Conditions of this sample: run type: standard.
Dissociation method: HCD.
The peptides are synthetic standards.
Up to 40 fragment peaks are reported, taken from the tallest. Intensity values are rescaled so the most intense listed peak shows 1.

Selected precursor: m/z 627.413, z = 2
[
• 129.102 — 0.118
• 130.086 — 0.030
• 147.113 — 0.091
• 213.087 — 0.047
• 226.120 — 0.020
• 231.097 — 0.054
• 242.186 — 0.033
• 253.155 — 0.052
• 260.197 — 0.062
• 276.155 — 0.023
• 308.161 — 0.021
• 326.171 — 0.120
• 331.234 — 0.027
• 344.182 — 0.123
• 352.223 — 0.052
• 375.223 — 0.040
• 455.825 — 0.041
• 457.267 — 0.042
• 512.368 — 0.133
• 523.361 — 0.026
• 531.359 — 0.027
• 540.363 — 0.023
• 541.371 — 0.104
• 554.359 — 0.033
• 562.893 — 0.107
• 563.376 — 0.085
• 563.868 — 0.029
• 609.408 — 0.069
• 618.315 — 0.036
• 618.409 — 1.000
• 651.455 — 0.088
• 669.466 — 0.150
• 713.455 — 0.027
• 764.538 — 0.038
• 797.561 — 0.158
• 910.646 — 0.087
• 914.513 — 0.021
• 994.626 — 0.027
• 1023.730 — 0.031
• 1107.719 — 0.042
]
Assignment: ETLLKKPLALK (confidence 99%)
Share of listed intensity explained: 81%; Backbone bonds with an ion: 9 of 10; Residues whose order the peaks leave open: P7-L8
Peak annotations: 129.102 y1-H2O, 130.086 y1-NH3, 147.113 y1, 213.087 b2-H2O, 231.097 b2, 242.186 y2-H2O, 260.197 y2, 326.171 b3-H2O, 331.234 y3, 344.182 b3, 455.825 y8++, 457.267 b4, 512.368 y9++, 541.371 y5, 554.359 b10++, 562.893 y10++, 618.409 precursor-H2O++, 669.466 y6, 713.455 b6, 797.561 y7, 910.646 y8, 994.626 b9, 1023.730 y9, 1107.719 b10